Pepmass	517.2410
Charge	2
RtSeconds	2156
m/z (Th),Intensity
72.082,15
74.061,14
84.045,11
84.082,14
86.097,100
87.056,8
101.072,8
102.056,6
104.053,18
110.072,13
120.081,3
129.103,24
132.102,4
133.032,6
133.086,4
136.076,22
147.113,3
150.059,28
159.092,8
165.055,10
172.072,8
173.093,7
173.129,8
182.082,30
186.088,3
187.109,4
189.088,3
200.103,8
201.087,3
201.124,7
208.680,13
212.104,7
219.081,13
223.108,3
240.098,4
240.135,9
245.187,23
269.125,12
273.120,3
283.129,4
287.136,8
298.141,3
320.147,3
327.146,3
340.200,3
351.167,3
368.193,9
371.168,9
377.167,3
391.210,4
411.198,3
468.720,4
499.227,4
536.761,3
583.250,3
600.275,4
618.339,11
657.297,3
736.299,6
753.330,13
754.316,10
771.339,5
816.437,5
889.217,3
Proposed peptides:
1) QQNQTGNIM - 0.99
Modifications: none
Chemical formula: C40H68N14O16S
Theoretical neutral mass: 1032.4658 Da
Error: +1.6 ppm
Matched intensity: 43%
Bonds covered: 6 of 8
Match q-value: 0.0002
From protein: Antigen peptide transporter 1 (TAP1, Q03518)
Taxon: Homo sapiens
Explained peaks: imm. L/I = 86.097, y1 = 150.059, imm. M = 104.053, imm. T = 74.061, b7-H2O = 753.330, int QTG-H2O = 269.125, imm. Q-NH3 = 84.045, b7-NH3 = 754.316, b3 = 371.168, a1 = 101.072, int QTG = 287.136, imm. N = 87.056, b7 = 771.339, b2-NH3 = 240.098, b5 = 600.275, b4 = 499.227, b6 = 657.297, b5-NH3 = 583.250, int TGN = 273.120

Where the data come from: Biological source: Homo sapiens. Sample details: material: ovarian tumor tissue; clinical group: high-grade serous ovarian carcinoma; extract: MHC class I immunoprecipitated peptides (W6/32). There was no protease digestion in this experiment. Instrument: Q Exactive HF.